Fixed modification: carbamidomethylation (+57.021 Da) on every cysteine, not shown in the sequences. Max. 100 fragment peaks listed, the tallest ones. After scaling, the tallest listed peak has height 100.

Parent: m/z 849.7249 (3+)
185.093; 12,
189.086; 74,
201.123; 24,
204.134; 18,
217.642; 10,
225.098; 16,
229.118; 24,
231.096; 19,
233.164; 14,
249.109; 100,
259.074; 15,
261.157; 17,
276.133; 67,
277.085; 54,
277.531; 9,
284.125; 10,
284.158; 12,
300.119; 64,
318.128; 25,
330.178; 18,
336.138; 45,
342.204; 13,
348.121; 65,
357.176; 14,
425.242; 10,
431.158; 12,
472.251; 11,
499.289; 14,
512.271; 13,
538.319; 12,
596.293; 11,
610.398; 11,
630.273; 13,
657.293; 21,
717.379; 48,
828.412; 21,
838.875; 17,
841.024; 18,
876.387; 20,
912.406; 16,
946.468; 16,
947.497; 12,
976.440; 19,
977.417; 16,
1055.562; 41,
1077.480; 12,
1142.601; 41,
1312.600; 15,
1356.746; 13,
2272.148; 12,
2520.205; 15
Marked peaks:
- y2, 249.109
- y3, 336.138
- y5, 596.293
- b2, 277.085
- b3, 348.121
- b8, 876.387
- b15(2+), 838.875
- b16(2+), 912.406
- b17(2+), 976.440
- y2-H2O, 231.096
- y3-H2O, 318.128
- b2-H2O, 259.074
- b3-CH4SO, 284.125
- b4-H2O, 431.158
- internal ELV, 342.204
- internal NEL, 357.176
Putative IDs:
1. M(+15.99)EATANELVEERDTAFQFLSTE (confidence 0.90)
Modifications: oxidation on M1
Calculated mass: 2546.1483 Da
Precursor mass error: +1.8 ppm
Bond coverage: 8 of 21
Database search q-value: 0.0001
Protein match: Malate dehydrogenase (TRIADDRAFT_63987, B3S0L5)

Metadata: The sample comes from Trichoplax sp. H2. Recorded for this sample: material: whole animals. Protein digestion was performed with trypsin. The spectra come from Q Exactive, and fragmentation was by HCD.